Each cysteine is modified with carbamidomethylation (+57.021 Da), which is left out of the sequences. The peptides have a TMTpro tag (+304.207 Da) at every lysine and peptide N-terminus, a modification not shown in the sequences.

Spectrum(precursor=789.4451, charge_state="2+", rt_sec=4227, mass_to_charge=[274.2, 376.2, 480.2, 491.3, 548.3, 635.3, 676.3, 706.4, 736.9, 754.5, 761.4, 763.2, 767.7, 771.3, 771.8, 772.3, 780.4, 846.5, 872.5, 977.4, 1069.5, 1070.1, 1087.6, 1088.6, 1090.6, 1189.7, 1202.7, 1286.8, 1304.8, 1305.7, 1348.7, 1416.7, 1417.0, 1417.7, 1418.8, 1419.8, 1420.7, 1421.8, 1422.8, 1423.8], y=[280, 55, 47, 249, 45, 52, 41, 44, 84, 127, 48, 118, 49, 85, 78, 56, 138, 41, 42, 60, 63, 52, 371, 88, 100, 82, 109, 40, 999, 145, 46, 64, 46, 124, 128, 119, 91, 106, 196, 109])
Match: AN[Deamidated]GSAGTLLVDVR - 99%
Modified residues: deamidation on N2
Mass error: +0.7 ppm
Share of listed intensity explained: 65%
Bonds covered: 10 of 12
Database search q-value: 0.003
Protein: Htaa domain-containing protein (KY5_2268c, A0A291Q6Z4)
Order not shown by the fragments: T7-L8, V12-R13
Assigned peaks:
y2	274.2
b1	376.2
b2	491.3
b3	548.3
b4	635.3
b5	706.4
b6	763.2
parent-H2O++	780.4
b7-H2O	846.5
y8	872.5
b8	977.4
y11-H2O	1069.5
y11	1087.6
y11 isotope	1088.6
b9	1090.6
b10	1189.7
y12	1202.7
b11-H2O	1286.8
b11	1304.8
b11 isotope	1305.7

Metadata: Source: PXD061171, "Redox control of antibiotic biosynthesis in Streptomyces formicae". Material from Streptomyces formicae was analysed. Conditions of this sample: material: whole-cell biomass; medium: SFM agar; time: 5 days growth. The digest was prepared with trypsin. Setup: Orbitrap Eclipse, CID. Low-resolution MS/MS; allow 0.5 m/z on fragment masses.